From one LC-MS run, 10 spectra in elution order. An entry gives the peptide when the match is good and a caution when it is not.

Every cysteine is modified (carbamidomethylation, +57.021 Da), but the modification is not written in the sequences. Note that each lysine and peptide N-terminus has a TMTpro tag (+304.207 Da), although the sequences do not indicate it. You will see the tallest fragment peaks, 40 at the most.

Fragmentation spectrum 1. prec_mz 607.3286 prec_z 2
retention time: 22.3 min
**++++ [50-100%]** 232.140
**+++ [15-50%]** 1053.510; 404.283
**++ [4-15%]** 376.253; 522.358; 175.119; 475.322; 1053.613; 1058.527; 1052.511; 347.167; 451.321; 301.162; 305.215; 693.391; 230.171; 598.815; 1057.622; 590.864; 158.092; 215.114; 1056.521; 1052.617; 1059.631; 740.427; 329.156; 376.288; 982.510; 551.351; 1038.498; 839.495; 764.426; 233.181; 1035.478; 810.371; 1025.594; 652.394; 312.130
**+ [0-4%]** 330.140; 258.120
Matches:
1. VFTTNN(+0.98)GR: 99%
Modifications: deamidation on N6
Elemental formula: C46[13C]7H85N13[15N]2O17
Monoisotopic mass: 1212.6423 Da
Error: +0.3 ppm
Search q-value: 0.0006
Taxon: Homo sapiens
Precursor neutral mass: 1212.643 Da
Stretches of unproven order: T4-N5
What each peak is: y1-17 = 158.092, y1 = 175.119, y2-17 = 215.114, y2 = 232.140, whole tag = 305.215, y3-18 = 329.156, y3-17 = 330.140, y3 = 347.167, a1 = 376.288, b1 = 404.283, b2 = 551.351, parent-17^2 = 598.815, b3 = 652.394, y7 = 810.371, b6 = 982.510

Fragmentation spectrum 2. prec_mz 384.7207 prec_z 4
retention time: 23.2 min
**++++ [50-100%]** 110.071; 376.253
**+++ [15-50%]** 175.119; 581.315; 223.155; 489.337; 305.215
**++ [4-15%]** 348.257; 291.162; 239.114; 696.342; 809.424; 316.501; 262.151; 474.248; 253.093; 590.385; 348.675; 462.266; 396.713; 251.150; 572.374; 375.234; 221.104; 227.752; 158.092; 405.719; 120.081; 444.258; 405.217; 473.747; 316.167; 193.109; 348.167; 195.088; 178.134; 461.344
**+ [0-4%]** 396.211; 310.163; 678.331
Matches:
1. ALTHIDHS(-18.01)LSR: 80%
2. other: 20%
Precursor neutral mass: 1534.854 Da
What each peak is: Imm-H = 110.071, y1-17 = 158.092, y1 = 175.119, internal TH-18 = 221.104, internal HI-28 = 223.155, internal TH = 239.114, internal HI = 251.150, internal DH = 253.093, y2 = 262.151, y5^2 = 291.162, whole tag = 305.215, y8^3 = 316.167, a1 = 348.257, y6^2 = 348.675, y3 = 375.234, b1 = 376.253, y7-18^2 = 396.211, y7^2 = 405.217, y7^2 13C = 405.719, y4 = 444.258, a2 = 461.344, y8^2 = 473.747, b2 = 489.337, b3-18 = 572.374, y5 = 581.315, b3 = 590.385, y6-18 = 678.331, y6 = 696.342, y7 = 809.424

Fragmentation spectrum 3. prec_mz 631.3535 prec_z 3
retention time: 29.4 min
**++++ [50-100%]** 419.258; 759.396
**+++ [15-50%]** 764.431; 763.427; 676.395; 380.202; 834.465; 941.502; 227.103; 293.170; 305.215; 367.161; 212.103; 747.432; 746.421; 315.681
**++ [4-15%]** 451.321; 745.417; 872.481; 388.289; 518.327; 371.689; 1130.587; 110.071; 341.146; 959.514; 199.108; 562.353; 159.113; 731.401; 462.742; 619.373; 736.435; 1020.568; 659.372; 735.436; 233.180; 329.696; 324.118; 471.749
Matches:
1. NPNELSVSAN(-17.03)QK: 40%
2. NPNELSVSANQ(-17.03)K: 35%
3. other: 25%
Precursor neutral mass: 1891.039 Da
What each peak is for the leading candidate: internal PN = 212.103, whole tag = 305.215, internal PNE = 341.146, b1 = 419.258, y1 = 451.321, y2-17 = 562.353, y3-17 = 659.372, y3 = 676.395, a4 = 731.401, y4 = 747.432, b4 = 759.396, y5 = 834.465, b5 = 872.481, b6-18 = 941.502, b6 = 959.514, y7 = 1020.568

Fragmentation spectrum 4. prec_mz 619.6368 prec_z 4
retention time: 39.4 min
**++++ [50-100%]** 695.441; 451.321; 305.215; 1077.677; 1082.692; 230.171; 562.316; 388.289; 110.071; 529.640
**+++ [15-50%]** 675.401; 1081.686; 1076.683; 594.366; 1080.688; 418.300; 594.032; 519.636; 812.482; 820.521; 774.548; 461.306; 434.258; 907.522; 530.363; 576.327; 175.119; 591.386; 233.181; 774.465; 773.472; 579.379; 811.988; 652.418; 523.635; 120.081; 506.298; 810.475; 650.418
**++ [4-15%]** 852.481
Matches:
1. ETAKPKPDPFK picked at isotope +1: 99%
Modifications: only the fixed ones
Elemental formula: C90[13C]28H192N18[15N]8O29
Monoisotopic mass: 2473.5051 Da
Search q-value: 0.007
Taxon: Homo sapiens
Precursor neutral mass: 2474.518 Da (M+1 peak)
Stretches of unproven order: T2-K6, P9-F10
What each peak is: Imm-F = 120.081, whole tag = 305.215, b1 = 434.258, y1 = 451.321, b8^3 = 594.032, b8^3 13C = 594.366, b10^3 = 675.401, y3 = 695.441, y4 = 810.475, y5 = 907.522

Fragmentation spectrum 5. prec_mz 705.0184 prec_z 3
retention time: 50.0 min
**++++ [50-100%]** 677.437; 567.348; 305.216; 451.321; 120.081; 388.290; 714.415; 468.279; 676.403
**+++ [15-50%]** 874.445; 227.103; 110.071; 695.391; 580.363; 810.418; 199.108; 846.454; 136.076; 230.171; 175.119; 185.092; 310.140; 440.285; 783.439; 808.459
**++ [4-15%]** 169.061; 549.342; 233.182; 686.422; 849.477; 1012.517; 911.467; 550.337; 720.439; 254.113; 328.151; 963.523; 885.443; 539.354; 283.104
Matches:
1. YVFCPETTDDEK picked at isotope +1: 99%
Modifications: only the fixed ones
Elemental formula: C81[13C]14H144N16[15N]4O31S
Monoisotopic mass: 2111.0378 Da
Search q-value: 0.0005
Taxon: Homo sapiens
Precursor neutral mass: 2112.033 Da (M+1 peak)
Stretches of unproven order: P5-E6
What each peak is: Imm-F = 120.081, Imm-Y = 136.076, internal PE-28 = 199.108, internal PE = 227.103, whole tag = 305.216, internal PET-18 = 310.140, internal PET = 328.151, a1 = 440.285, y1 = 451.321, b1 = 468.279, a2 = 539.354, b2-18 = 549.342, b2 = 567.348, y2 = 580.363, a3 = 686.422, y3 = 695.391, b3 = 714.415, y4 = 810.418, a4 = 846.454, b4 = 874.445, y5 = 911.467, y6 = 1012.517

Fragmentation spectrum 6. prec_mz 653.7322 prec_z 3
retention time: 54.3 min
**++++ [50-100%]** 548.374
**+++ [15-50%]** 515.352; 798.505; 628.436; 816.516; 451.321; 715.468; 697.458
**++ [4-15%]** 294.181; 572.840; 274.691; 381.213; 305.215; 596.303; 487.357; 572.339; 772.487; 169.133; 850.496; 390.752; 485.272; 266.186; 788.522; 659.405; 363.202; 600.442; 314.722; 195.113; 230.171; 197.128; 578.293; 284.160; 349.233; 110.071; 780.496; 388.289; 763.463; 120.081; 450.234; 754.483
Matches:
1. PLISTPPVSSQPK: 99%
Modifications: only the fixed ones
Elemental formula: C77[13C]14H153N17[15N]4O25
Monoisotopic mass: 1958.1698 Da
Error: +2.6 ppm
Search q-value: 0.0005
Taxon: Homo sapiens
Precursor neutral mass: 1958.175 Da
Stretches of unproven order: P1-L2, P6-V8, S10-Q11
What each peak is: internal PV-28 = 169.133, internal PP = 195.113, internal PV = 197.128, y2^2 = 274.691, internal PVS = 284.160, internal PPV = 294.181, whole tag = 305.215, internal PPVS = 381.213, y1 = 451.321, a2 = 487.357, b2 = 515.352, y2 = 548.374, y8^2 = 572.339, y8^2 13C = 572.840, internal PPVSSQ = 596.303, a3 = 600.442, b3 = 628.436, y3-17 = 659.405, b4-18 = 697.458, b4 = 715.468, y4 = 763.463, a5 = 788.522, b5-18 = 798.505, b5 = 816.516, y5 = 850.496

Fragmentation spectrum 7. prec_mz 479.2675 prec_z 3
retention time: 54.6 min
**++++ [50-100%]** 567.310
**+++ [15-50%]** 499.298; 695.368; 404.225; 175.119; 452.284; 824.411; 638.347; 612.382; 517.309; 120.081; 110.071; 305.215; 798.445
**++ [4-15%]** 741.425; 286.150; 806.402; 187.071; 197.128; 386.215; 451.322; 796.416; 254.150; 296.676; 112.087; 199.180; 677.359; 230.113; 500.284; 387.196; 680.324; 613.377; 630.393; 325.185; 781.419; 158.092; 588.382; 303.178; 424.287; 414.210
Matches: unknown
Precursor neutral mass: 1434.781 Da

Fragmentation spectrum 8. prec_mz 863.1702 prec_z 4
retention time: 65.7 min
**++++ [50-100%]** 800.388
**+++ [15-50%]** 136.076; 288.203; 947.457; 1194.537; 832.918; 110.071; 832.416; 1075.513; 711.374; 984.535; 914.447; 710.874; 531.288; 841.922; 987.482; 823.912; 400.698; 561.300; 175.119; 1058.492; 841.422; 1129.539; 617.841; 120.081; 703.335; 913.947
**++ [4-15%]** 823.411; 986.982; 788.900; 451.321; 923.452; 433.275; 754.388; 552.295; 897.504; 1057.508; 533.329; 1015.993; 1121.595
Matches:
1. TFSGSLSHLGESSSYQGTGSVQFPGDQDLR picked at isotope +1: 85%
2. TFSGSLSHLGESSSYQ(+0.98)GTGSVQFPGDQDLR: 5%
Modifications: only the fixed ones
Elemental formula: C142[13C]7H227N39[15N]2O53
Monoisotopic mass: 3447.6503 Da
Taxon: Homo sapiens
Precursor neutral mass: 3448.652 Da (M+1 peak)
Stretches of unproven order: T1-L6, G10-E11, Y15-Q16, G17-V21, G25-D26, Q27-D28
What each peak is for the leading candidate: Imm-H = 110.071, Imm-F = 120.081, Imm-Y = 136.076, y1 = 175.119, y2 = 288.203, y7^2 = 400.698, y4 = 531.288, b8-18^2 = 552.295, b8^2 = 561.300, b9^2 = 617.841, y6 = 703.335, b11^2 = 710.874, b11^2 13C = 711.374, b12^2 = 754.388, b13-18^2 = 788.900, y7 = 800.388, b14-18^2 = 832.416, b14-18^2 13C = 832.918, b14^2 = 841.422, b14^2 13C = 841.922, b6 = 897.504, b15-18^2 = 913.947, b15-18^2 13C = 914.447, y8 = 947.457, b7 = 984.535, b16^2 = 986.982, b16^2 13C = 987.482, y9-18 = 1057.508, y9-17 = 1058.492, y9 = 1075.513, b8 = 1121.595, b20-17^2 = 1129.539

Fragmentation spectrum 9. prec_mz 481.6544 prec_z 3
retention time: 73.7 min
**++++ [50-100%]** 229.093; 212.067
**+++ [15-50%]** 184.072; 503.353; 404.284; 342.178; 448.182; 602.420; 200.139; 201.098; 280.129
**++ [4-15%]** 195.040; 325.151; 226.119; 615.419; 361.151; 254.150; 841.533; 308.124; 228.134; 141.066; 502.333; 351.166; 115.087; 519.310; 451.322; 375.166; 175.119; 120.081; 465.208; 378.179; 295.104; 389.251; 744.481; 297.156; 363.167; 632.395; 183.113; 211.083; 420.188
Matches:
1. VVVPQIIITR picked at isotope +1: 99%
Modifications: only the fixed ones
Elemental formula: C61[13C]7H121N15[15N]2O16
Monoisotopic mass: 1440.9353 Da
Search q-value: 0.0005
Taxon: Homo sapiens
Precursor neutral mass: 1441.941 Da (M+1 peak)
Stretches of unproven order: P4-Q5, I8-T9
What each peak is: y1 = 175.119, y3 = 389.251, b1 = 404.284, y4 = 502.333, b2 = 503.353, b3 = 602.420, y5 = 615.419

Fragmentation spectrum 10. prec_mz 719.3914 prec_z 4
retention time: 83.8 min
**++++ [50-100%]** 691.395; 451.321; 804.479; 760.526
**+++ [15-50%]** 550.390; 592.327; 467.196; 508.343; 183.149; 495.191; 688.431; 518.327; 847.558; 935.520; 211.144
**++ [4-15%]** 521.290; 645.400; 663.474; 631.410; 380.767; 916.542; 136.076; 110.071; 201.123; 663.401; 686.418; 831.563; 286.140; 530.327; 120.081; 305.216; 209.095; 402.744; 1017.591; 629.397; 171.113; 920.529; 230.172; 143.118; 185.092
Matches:
1. TDAVLMTSDDSVTGSELSPLVK picked at isotope +1: 90%
Modifications: only the fixed ones
Elemental formula: C111[13C]14H211N25[15N]4O44S
Monoisotopic mass: 2872.5237 Da
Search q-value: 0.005
Taxon: Homo sapiens
Precursor neutral mass: 2873.536 Da (M+1 peak)
Stretches of unproven order: T1-D2, T7-L17
What each peak is: internal AV-28 = 143.118, internal AV = 171.113, internal PL-28 = 183.149, internal SP = 185.092, internal VT = 201.123, internal PL = 211.144, internal DAV = 286.140, whole tag = 305.216, y4^2 = 380.767, y1 = 451.321, b2 = 521.290, y2 = 550.390, b3 = 592.327, a4 = 663.401, y3 = 663.474, b4 = 691.395, y4 = 760.526, b5 = 804.479, y5 = 847.558, b6 = 935.520

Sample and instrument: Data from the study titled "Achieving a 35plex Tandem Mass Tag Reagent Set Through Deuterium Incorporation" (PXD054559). The specimen is from Homo sapiens. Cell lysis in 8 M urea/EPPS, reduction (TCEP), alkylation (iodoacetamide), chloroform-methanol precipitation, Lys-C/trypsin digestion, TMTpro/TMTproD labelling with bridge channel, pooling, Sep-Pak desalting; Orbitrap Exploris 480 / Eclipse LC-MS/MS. The sample: material: cells. Proteins were cut into peptides with trypsin. Fragmentation was carried out by HCD.